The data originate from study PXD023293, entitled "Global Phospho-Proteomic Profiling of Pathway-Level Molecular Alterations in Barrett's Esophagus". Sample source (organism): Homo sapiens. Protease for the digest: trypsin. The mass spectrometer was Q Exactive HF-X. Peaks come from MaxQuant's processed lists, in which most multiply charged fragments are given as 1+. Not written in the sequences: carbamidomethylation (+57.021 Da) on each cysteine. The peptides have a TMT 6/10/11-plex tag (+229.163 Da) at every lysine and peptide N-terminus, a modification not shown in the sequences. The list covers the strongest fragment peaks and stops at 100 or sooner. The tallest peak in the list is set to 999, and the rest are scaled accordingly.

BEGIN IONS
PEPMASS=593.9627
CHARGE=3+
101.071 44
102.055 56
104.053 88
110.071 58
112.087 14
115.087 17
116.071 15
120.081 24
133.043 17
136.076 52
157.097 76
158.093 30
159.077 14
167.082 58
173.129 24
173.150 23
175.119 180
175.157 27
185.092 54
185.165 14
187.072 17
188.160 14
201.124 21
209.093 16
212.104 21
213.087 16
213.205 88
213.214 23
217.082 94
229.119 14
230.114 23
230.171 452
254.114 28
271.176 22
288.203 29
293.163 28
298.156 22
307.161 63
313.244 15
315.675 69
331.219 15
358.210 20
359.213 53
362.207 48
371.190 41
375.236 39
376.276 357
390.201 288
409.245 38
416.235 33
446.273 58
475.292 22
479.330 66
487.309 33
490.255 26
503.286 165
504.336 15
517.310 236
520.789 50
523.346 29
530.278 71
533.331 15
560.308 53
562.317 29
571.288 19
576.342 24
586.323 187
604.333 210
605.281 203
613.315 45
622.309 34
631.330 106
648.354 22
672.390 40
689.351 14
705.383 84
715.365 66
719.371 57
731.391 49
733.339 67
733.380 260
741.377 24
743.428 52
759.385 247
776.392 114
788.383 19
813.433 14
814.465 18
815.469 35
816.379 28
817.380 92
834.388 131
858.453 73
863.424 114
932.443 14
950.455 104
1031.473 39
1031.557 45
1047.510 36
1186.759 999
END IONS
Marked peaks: 175.119 y1; 288.203 y2; 375.236 y3; 446.273 y4; 517.310 y5; 719.371 y7; 776.392 y8; 863.424 y9; 950.455 y10; 1047.510 y11; 390.201 b1; 503.286 b2; 604.333 b3; 733.380 b4; 158.093 y1-NH3; 271.176 y2-NH3; 358.210 y3-NH3; 932.443 y10-H2O; 586.323 b3-H2O; 715.365 b4-H2O; 362.207 a1; 475.292 a2; 576.342 a3; 705.383 a4; 212.104 AAS-H2O internal; 230.114 AAS internal; 102.055 Imm-E; 112.087 Imm-R-NH3; 133.043 Imm-C(cam); 230.171 tag ion
Match: CLTEPSSGSDAASIR
Confidence in the match: very high
Chemical formula: C69[13C]4H123N20[15N]O28S
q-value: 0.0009
Protein match: Very long-chain specific acyl-CoA dehydrogenase, mitochondrial (ACADVL, P49748)
Residues: 215-229
Organism: Homo sapiens